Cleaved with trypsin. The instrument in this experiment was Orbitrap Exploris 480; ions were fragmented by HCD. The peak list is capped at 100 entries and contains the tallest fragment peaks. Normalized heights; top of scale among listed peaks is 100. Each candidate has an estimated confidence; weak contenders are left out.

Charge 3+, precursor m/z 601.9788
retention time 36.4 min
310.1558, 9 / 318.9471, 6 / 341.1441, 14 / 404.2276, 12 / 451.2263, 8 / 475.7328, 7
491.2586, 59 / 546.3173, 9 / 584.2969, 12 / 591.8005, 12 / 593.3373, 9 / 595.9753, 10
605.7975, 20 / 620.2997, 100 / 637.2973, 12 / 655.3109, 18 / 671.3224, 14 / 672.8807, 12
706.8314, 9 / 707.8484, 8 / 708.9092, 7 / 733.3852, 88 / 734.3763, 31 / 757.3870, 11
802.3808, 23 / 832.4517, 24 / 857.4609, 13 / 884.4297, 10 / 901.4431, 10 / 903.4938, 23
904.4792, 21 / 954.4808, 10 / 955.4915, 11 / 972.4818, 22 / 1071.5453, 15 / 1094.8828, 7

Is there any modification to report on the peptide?
Modifications to report: none.

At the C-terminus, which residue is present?
That is glutamine (Q).

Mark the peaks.
404.2276 [y3+], 491.2586 [y4+], 620.2997 [y5+], 733.3852 [y6+], 832.4517 [y7+], 903.4938 [y8+], 655.3109 [b7+], 802.3808 [b8+], 901.4431 [b9+], 972.4818 [b10+], 1071.5453 [b11+], 637.2973 [b7-H2O+], 884.4297 [b9-NH3+], 954.4808 [b10-H2O+], 595.9753 [p-H2O+++], 341.1441 [internal-PDQ], 955.4915 [b10-H2O+ iso1]

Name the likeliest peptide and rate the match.
AGSPDQVFVAVLESTRQ 0.99

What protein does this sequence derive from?
diguanylate cyclase (HNV28_36875, A0A7Y4IR32), residues 388 to 404 (shared; other genes: 1).